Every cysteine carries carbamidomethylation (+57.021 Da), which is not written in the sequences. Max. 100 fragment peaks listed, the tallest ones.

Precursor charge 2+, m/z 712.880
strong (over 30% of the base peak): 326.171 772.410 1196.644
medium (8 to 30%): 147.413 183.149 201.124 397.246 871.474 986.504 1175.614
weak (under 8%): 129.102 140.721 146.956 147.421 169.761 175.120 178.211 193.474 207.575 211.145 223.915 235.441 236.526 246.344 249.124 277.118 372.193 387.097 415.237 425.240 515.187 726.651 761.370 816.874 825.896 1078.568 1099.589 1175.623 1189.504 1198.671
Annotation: y1 175.120, internal PI-CO 183.149, a2 201.124, internal PI 211.145, b3 326.171, internal VPID 425.240, y6 772.410, y7 871.474, y8 986.504, y9 1099.589, y10 1196.644
Possible peptides:
  EVPIDVPTHVYR 0.99
Matched intensity: 73% | Bond coverage: 6 of 11 | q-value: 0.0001 | Protein match: Nesprin-1-like isoform X1 (LOC113497210, A0A7E5VVT2) | Residues: 8059-8070 | Organism: Trichoplusia ni | Measured neutral mass: 1423.745 Da | Order taken from the database: E1-V2, P7-Y11

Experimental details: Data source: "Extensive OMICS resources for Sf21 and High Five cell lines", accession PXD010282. Organisms in this study: Spodoptera frugiperda and Trichoplusia ni. The proteins had been digested by trypsin. The software merged each recognised isotope cluster into one peak at charge 1.